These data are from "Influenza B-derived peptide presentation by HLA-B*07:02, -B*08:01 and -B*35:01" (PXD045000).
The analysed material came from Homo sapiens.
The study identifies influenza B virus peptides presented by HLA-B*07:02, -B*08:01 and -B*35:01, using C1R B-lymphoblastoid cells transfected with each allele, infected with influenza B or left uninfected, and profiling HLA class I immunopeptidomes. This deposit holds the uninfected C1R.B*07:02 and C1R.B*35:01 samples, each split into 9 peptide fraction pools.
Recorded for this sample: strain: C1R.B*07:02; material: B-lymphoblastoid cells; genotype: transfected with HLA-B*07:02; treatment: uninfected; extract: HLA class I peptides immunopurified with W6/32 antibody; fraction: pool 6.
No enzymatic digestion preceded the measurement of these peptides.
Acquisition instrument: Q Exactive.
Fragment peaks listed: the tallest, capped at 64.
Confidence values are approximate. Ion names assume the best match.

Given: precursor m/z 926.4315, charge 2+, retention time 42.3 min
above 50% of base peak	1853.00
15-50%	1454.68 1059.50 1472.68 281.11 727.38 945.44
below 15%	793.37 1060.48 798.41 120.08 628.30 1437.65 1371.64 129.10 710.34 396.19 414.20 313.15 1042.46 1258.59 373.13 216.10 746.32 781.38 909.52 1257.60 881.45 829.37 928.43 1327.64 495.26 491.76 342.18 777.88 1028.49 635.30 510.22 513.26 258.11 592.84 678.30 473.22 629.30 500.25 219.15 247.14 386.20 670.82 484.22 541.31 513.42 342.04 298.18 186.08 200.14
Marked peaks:
y2 +FD: 281.11
y7: 793.37
b3 +DAA: 258.11
b4 +K: 386.20
b5 +N: 500.25
b6 +Q: 628.30
b7 +V: 727.38
b8 +A: 798.41
b9 +M(ox): 945.44
b9^2: 473.22
b10 +N: 1059.50
b12 +PT: 1257.60
b12^2: 629.30
b13 +N: 1371.64
b14 +T: 1472.68
y6-H2O: 678.30
b7-NH3: 710.34
b8-NH3: 781.38
b9-CH4SO: 881.45
b9-NH3: 928.43
b10-NH3: 1042.46
b14-H2O: 1454.68
AK internal: 200.14
TN internal: 216.10
VF-CO internal: 219.15
VF internal: 247.14
NPT internal: 313.15
NQV internal: 342.18
PTNT internal: 414.20
PTNTV internal: 513.26
imm(F): 120.08
Leading candidate: DAAKNQVAM(ox)NPTNTVFD
Est. probability: 99%
Other candidates: nothing close
Formula: C77H122N22O29S
Mass error: +0.8 ppm
Explained intensity: 58%
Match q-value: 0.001
From protein: Heat shock cognate 71 kDa protein (HSPA8, P11142)
Protein positions: 53-69
Order not shown by the fragments: D1-A3, P11-T12, F16-D17